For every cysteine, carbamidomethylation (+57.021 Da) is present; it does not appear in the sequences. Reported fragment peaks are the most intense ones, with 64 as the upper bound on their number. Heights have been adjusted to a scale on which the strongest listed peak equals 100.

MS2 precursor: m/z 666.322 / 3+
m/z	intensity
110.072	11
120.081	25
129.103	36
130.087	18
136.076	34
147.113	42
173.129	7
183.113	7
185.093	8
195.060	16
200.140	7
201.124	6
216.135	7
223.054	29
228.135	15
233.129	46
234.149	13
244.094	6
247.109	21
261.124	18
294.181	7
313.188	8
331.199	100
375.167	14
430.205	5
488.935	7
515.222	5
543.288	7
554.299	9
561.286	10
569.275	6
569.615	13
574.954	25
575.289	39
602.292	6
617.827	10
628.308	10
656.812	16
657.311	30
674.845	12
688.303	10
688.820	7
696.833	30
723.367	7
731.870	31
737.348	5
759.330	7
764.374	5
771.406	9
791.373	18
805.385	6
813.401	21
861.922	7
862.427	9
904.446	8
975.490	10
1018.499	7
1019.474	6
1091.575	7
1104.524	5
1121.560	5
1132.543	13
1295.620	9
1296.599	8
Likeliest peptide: (-17.03)-QYPYNNLYLERGGDPSK - high, 99%
PTMs: cyclisation to pyroglutamate on the N-terminus; Calculated mass: 1995.9327 Da; Explained intensity: 47%; Backbone bonds with an ion: 8 of 16; From protein: NADH dehydrogenase [ubiquinone] 1 beta subcomplex subunit 8, mitochondrial (NDUFB8, O95169); Location: 160-176; Order taken from the database: Q1-Y2, Y8-D14, P15-S16
Fragment matches: y1-H2O at 129.103, y1-NH3 at 130.087, immonium Y at 136.076, y1 at 147.113, y2-H2O at 216.135, a2 at 247.109, y3-H2O at 313.188, y3 at 331.199, PYN internal at 375.167, y10^2 at 561.286, y15^3 at 574.954, y15^3 13C at 575.289, PYNNL internal at 602.292, y11^2 at 617.827, y12^2 at 674.845, y13^2 at 731.870, y14^2 at 813.401, y15^2 at 861.922, y15^2 13C at 862.427, y10 at 1121.560

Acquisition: organism=Homo sapiens. Conditions of this sample: method: Q Exactive, LC-MS/MS. Proteins were proteolysed with trypsin. Fragmented using HCD.